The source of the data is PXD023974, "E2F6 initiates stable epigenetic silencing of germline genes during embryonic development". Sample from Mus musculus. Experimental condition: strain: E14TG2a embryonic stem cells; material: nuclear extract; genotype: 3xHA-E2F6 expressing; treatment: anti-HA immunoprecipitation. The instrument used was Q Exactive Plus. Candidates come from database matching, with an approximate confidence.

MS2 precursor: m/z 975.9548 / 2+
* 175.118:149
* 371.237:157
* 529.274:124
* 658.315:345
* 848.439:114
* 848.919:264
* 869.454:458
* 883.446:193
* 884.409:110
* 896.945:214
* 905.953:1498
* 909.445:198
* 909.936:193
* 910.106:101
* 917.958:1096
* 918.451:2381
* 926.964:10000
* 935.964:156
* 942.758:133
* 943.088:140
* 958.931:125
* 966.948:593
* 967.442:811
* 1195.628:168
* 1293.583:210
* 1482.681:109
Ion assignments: none
Possible peptides: unassigned
Precursor neutral mass: 1949.895 Da